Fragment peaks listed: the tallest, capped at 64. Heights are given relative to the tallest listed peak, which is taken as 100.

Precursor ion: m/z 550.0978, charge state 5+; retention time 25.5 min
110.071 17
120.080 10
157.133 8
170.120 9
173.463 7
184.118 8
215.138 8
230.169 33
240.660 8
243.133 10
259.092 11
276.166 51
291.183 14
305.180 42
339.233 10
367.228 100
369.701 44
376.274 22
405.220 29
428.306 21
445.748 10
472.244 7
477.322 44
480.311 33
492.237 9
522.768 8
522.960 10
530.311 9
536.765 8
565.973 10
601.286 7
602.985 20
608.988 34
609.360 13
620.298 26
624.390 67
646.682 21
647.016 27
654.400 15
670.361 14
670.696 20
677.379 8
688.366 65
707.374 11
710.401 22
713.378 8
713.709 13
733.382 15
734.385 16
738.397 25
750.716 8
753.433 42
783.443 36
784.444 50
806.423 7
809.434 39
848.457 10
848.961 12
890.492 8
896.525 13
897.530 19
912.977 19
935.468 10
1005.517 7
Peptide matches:
1) [+229.1629]-HLEEAIEEFGK[+229.1629]DHEFTK[+229.1629], near certain, 99%
Molecular formula: C116[13C]12H195N26[15N]3O37; Explained intensity: 66%; Bonds covered: 15 of 16; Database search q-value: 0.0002; Precursor neutral mass: 2745.453 Da; Stretches of unproven order: G10-K11
Interpreted peaks:
immonium H 110.071
immonium F 120.080
b1²⁺ 184.118
int. LE-CO 215.138
intact tag 230.169
b2²⁺ 240.660
int. LE 243.133
int. EE 259.092
b3²⁺ 305.180
a1 339.233
b1 367.228
b4²⁺ 369.701
y1 376.274
b5²⁺ 405.220
y5²⁺ 445.748
y2 477.322
b2 480.311
y9³⁺ 522.960
int. GK[+229.1629]D 530.311
y10³⁺ 565.973
y11³⁺ 608.988
b3 609.360
y3 624.390
y12³⁺ 646.682
y12³⁺ M+1 647.016
y13³⁺ 670.361
y13³⁺ M+1 670.696
int. FGK[+229.1629]D 677.379
y8²⁺ 710.401
y14³⁺ 713.378
y14³⁺ M+1 713.709
b4 738.397
y4 753.433
b5 809.434
y10²⁺ 848.457
y10²⁺ M+1 848.961
y5 890.492
y11²⁺ 912.977
y6 1005.517

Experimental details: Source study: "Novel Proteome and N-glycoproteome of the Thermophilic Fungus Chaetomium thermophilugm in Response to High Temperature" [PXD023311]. Origin (species): Thermochaetoides thermophila. Recorded for this sample: strain: CGMCC 3.17990; material: mycelium; medium: CCM medium; time: 3 days growth; temperature: 30, 50 and 55 °C mixed in one TMT set; fraction: 10. The proteins had been digested by trypsin. Run on Q Exactive Plus, fragmented with HCD.